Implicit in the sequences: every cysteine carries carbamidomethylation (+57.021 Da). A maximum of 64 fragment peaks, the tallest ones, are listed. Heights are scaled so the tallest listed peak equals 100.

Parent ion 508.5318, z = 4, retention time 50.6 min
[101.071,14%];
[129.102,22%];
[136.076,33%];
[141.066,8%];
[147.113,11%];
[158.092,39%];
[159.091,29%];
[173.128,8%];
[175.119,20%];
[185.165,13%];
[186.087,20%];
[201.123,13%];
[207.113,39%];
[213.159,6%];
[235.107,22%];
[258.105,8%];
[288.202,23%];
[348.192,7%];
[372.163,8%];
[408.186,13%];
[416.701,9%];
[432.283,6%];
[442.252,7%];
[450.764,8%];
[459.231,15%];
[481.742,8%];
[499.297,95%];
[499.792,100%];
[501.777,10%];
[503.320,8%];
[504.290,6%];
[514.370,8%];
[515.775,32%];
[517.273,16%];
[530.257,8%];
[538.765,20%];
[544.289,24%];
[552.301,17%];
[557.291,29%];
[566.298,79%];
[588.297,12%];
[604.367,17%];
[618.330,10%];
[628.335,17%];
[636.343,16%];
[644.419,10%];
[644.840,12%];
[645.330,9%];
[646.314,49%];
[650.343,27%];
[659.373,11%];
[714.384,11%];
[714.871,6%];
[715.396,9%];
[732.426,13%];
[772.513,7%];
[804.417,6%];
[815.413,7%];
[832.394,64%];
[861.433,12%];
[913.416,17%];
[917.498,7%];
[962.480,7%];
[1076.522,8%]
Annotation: {"y1": 147.113, "y4": 432.283, "y5": 503.320, "y6": 604.367, "y7": 732.426, "y9 2+": 450.764, "b8 2+": 459.231, "b9 2+": 515.775, "b10 2+": 566.298, "b12 2+": 650.343, "y1-H2O": 129.102, "y7-NH3": 715.396, "y9-NH3 2+": 442.252, "b10-H2O 2+": 557.291, "Imm-Q": 101.071, "Imm-Y": 136.076}
Possible identities:
1) RAPDRGYTLTPAQTATALK, probability 90%
Modifications: none | Formula: C88H147N27O28 | Monoisotopic mass: 2030.0909 Da | Matched intensity: 27% | Precursor neutral mass: 2030.098 Da | Residues the ladder does not order: R1-T8, P11-A12, T16-L18
Likely co-fragmented peptide: AYLVNTGWNGSGKR/3 at m/z 508.26, with y1 175.119, b2 235.107, b3 348.192, y5 504.290, y6 618.330, y7 804.417, y8 861.433, y9 962.480, b10 1076.522

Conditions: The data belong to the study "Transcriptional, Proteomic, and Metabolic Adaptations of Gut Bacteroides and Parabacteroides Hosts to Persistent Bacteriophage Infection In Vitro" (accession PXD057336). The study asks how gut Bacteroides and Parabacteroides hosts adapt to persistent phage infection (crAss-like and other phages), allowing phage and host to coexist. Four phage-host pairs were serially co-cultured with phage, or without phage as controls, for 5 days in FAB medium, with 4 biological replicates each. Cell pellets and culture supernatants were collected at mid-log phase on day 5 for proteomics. Protease: trypsin. The peptide ions were fragmented by HCD; the mass spectrometer was Orbitrap Exploris 480.